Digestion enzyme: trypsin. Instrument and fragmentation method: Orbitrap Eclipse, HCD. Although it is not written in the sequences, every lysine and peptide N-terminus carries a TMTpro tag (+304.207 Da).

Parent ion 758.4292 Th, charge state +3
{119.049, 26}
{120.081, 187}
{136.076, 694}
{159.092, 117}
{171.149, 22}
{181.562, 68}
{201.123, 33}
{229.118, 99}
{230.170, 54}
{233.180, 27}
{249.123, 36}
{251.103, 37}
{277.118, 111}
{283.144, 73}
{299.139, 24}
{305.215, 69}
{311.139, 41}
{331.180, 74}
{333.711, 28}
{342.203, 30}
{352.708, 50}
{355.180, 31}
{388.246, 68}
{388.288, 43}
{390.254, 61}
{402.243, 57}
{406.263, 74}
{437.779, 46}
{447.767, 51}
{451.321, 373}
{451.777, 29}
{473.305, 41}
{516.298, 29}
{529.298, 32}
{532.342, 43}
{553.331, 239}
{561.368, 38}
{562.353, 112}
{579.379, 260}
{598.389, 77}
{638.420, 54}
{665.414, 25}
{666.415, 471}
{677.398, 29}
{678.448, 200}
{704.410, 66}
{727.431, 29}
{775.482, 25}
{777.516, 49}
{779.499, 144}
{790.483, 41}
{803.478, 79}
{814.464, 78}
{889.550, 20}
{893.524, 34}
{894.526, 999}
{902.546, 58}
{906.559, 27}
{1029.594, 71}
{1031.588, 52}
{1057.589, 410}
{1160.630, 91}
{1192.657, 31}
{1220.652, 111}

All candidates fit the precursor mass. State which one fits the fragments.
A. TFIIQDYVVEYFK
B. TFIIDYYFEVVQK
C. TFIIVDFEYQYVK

Choice B (TFIIDYYFEVVQK). Looking at matched b and y ions, we get 6 for A, 12 for B and 5 for C.

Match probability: 0.99
Annotation: 120.081 (imm(F)) | 136.076 (imm(Y)) | 201.123 (int(ID-CO)) | 229.118 (int(ID)) | 249.123 (int(FE-CO)) | 277.118 (int(FE)) | 283.144 (int(YF-CO)) | 305.215 (cleaved tag) | 311.139 (int(YF)) | 342.203 (int(IID)) | 406.263 (b1) | 451.321 (y1) | 553.331 (b2) | 561.368 (y2-H2O) | 562.353 (y2-NH3) | 579.379 (y2) | 638.420 (a3) | 666.415 (b3) | 678.448 (y3) | 777.516 (y4) | 779.499 (b4) | 894.526 (b5) | 906.559 (y5) | 1029.594 (a6) | 1057.589 (b6) | 1192.657 (a7) | 1220.652 (b7)